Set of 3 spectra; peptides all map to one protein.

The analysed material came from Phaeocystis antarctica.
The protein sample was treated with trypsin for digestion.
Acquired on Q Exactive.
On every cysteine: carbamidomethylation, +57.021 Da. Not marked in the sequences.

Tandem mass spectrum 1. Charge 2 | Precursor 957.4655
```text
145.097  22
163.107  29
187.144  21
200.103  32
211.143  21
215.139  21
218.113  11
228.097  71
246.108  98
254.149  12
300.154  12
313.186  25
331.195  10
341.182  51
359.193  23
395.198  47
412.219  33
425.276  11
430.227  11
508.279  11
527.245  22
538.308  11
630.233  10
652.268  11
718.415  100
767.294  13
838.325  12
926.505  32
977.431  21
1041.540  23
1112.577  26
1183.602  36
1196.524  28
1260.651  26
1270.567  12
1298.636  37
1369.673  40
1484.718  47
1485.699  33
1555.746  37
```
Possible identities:
1. SGTLADADAADAHPIITM[Oxidation]K [99%]
Explained peaks:
187.14: int. TL-CO
211.14: int. PI
215.14: int. TL
218.11: a_3
228.10: b_3-H2O
246.11: b_3
300.15: int. LAD
331.20: a_4
341.18: b_4-H2O
359.19: b_4
395.20: y_3
412.22: b_5-H2O
425.28: int. PIIT
430.23: b_5
508.28: y_4
527.25: b_6-H2O
718.42: y_6
926.51: y_8
1041.54: y_9
1112.58: y_10
1183.60: y_11
1196.52: b_13
1298.64: y_12
1369.67: y_13
1484.72: y_14
1555.75: y_15

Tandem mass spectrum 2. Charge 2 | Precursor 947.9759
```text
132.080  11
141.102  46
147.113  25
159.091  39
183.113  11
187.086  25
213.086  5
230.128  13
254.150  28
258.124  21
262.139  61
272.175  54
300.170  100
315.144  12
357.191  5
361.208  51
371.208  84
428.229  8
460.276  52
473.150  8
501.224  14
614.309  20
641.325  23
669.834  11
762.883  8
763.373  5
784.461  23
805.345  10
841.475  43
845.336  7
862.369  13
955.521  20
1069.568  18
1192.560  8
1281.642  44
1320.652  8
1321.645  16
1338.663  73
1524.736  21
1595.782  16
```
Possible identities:
1. IWAWGPDNNGPNIVVDK [99%]
Explained peaks:
147.11: y_1
159.09: immonium W
213.09: int. PD
230.13: int. WA-CO
258.12: int. WA
262.14: y_2
272.18: a_2
300.17: b_2
315.14: int. AWG
361.21: y_3
371.21: b_3
460.28: y_4
501.22: int. WAWG
614.31: b_5
641.33: y_12^2+
669.83: y_13^2+
784.46: y_7
841.48: y_8
955.52: y_9
1069.57: y_10
1281.64: y_12
1320.65: y_13-H2O
1321.65: y_13-NH3
1338.66: y_13
1524.74: y_14
1595.78: y_15

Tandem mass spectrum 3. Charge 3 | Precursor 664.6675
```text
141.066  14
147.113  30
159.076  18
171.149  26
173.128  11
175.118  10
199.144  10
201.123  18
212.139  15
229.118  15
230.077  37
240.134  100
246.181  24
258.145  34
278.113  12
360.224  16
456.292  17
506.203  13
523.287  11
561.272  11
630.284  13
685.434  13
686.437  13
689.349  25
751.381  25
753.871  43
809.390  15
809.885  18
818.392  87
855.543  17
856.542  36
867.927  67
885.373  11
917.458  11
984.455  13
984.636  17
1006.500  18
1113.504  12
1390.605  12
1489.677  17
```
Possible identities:
1. GTVVEETNRPGTPMYNVK [99%]
Explained peaks:
141.07: b_2-H2O
147.11: y_1
159.08: b_2
171.15: int. VV-CO
173.13: int. TV-CO
199.14: int. VV
201.12: int. TV
229.12: int. VE
240.13: b_3-H2O
246.18: y_2
258.15: b_3
278.11: int. YN
360.22: y_3
506.20: int. PMYN
523.29: y_4
689.35: y_12^2+
751.38: y_6
753.87: y_13^2+
809.39: y_14-H2O^2+
809.89: y_14-NH3^2+
818.39: y_14^2+
867.93: y_15^2+
917.46: y_16^2+
1006.50: y_9

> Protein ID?
Tr-type G domain-containing protein (PANT1444_LOCUS1157, A0A7S0E0A0).

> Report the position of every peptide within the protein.
SGTLADADAADAHPIITMK (464-482), IWAWGPDNNGPNIVVDK (641-657), GTVVEETNRPGTPMYNVK (760-777).

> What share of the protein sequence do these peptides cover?
6% coverage, from 54 of 849 residues.